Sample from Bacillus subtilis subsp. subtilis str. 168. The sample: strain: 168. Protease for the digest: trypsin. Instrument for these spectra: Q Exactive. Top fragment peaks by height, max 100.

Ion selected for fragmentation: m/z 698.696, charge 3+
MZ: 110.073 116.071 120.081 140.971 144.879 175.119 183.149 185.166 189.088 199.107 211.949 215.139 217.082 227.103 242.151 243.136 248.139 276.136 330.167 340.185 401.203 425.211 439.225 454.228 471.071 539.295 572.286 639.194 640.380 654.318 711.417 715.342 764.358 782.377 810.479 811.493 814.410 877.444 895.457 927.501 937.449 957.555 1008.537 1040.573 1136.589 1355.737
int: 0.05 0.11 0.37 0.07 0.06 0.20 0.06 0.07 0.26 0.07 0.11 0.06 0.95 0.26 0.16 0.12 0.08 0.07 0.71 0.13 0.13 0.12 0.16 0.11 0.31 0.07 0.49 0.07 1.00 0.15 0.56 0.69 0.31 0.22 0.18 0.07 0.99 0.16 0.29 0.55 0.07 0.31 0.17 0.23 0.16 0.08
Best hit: SELAPEINEALIVE[+14.0157]FYSR [90%]
Modified residues: methylation on E14; Elemental formula: C95H148N22O31; Share of listed intensity explained: 55%; Cleavages seen: 10 of 17; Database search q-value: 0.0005; Protein: Small ribosomal subunit protein uS4 (rpsD, P21466); Species: Bacillus subtilis; Order not fixed by the main ion series: S1-E2, P5-A10, Y16-S17
Peaks accounted for: y1 at 175.12, y3 at 425.21, y4 at 572.29, y5 at 715.34, y6 at 814.41, y7 at 927.50, y8 at 1040.57, b2 at 217.08, b3 at 330.17, b4 at 401.20, a2 at 189.09, internal-PE-CO at 199.11, internal-EL-CO at 215.14, internal-PE at 227.10, internal-EL at 243.14, internal-PEI at 340.19, internal-PEIN at 454.23, imm(F) at 120.08